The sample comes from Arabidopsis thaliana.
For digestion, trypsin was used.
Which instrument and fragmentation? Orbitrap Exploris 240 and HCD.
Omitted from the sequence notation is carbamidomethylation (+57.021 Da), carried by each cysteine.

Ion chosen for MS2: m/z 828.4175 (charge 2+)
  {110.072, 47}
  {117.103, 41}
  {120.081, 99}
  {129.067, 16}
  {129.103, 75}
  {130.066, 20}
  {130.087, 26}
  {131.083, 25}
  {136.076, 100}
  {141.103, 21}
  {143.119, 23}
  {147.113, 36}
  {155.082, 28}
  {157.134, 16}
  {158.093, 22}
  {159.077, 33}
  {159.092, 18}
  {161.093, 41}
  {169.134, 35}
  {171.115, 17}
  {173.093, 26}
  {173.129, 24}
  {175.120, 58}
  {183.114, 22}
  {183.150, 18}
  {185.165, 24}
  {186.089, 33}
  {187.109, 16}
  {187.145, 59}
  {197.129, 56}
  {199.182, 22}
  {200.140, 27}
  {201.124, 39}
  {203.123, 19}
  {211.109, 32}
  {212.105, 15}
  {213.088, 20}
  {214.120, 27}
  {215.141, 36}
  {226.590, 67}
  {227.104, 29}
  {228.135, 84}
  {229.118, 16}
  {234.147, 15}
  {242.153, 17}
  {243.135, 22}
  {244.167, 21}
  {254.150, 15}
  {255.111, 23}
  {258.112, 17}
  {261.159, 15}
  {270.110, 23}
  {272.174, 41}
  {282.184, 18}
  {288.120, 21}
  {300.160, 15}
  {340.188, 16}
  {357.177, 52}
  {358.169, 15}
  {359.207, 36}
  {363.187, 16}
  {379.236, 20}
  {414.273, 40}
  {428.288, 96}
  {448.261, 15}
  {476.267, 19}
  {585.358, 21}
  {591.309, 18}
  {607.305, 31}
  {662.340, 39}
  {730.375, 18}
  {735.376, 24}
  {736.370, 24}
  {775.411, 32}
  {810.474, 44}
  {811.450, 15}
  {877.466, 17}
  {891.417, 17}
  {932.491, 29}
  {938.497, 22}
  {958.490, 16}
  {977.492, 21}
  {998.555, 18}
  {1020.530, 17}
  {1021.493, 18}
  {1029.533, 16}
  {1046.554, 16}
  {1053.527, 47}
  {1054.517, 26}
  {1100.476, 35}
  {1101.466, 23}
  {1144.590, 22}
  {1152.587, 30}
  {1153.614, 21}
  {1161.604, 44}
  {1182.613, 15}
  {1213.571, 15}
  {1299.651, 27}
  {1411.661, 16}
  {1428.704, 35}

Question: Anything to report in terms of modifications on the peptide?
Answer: Yes. Modification entry: deamidation on Q3.

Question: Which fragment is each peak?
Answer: y1 147.113, y2 234.147, y3 363.187, y4 476.267, y5 591.309, y6 662.340, y7 775.411, y8 938.497, y9 1053.527, y10 1152.587, y11 1299.651, y12 1428.704, b2 228.135, b3 357.177, y1-18 129.103, y1-17 130.087, y12-17 1411.661, b2-17 211.109, a2 200.140, int. IAD 300.160, Imm-F 120.081, Imm-Y 136.076

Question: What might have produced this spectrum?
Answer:
1. VQQ[Deamidated]FVDYIADLESK	confident, 98%

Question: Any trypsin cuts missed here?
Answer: No site was missed.

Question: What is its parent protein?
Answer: Protein SUPPRESSOR OF QUENCHING 1, chloroplastic (SOQ1, Q8VZ10), residues 377 to 390 (other genes whose proteins hold it: 3).

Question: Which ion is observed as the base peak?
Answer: The signal at m/z 136.076 corresponds to Imm-Y, namely the immonium ion of tyrosine.